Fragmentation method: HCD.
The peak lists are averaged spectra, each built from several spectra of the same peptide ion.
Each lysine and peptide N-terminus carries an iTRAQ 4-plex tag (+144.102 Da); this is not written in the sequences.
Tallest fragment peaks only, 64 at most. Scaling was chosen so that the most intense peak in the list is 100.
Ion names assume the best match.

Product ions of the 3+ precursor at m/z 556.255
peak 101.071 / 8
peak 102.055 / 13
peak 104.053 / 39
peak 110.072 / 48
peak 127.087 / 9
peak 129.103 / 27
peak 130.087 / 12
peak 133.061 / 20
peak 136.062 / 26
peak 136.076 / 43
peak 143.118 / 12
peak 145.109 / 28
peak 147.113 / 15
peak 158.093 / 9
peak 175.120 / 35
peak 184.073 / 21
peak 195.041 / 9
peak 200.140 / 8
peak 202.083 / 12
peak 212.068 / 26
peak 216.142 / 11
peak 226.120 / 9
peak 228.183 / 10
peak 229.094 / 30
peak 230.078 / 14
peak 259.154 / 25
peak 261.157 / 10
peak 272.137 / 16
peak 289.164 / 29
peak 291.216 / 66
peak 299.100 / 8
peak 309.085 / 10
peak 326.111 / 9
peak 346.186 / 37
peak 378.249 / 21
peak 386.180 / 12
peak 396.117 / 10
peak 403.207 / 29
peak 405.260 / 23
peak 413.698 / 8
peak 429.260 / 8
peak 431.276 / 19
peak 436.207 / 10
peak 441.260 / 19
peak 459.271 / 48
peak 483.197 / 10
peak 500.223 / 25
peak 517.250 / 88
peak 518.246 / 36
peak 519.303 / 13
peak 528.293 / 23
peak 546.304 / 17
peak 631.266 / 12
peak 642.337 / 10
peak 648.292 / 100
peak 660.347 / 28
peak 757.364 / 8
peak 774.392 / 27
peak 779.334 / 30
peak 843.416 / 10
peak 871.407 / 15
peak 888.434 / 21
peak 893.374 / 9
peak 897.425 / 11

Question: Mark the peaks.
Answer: 175.12 is y1 +R | 289.16 is y2 +N | 403.21 is y3 +N | 517.25 is y4 +N | 648.29 is y5 +M | 779.33 is y6 +M | 893.37 is y7 +N | 259.15 is b1 +N | 346.19 is b2 +S | 459.27 is b3 +I | 546.30 is b4 +S | 660.35 is b5 +N | 774.39 is b6 +N | 888.43 is b7 +N | 158.09 is y1-NH3 | 272.14 is y2-NH3 | 386.18 is y3-NH3 | 500.22 is y4-NH3 | 631.27 is y5-NH3 | 441.26 is b3-H2O | 528.29 is b4-H2O | 642.34 is b5-H2O | 757.36 is b6-NH3 | 871.41 is b7-NH3 | 431.28 is a3 | 184.07 is internal SN-H2O | 202.08 is internal SN | 229.09 is internal NN | 104.05 is immonium M | 145.11 is cleaved tag | 518.25 is y4 iso1

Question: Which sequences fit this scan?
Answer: NSISNNNMMNNNR [near certain]

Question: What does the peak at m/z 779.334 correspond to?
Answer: m/z: 779.334 | Ion: y6 | Description: the last 6 residues (MMNNNR), charge 1+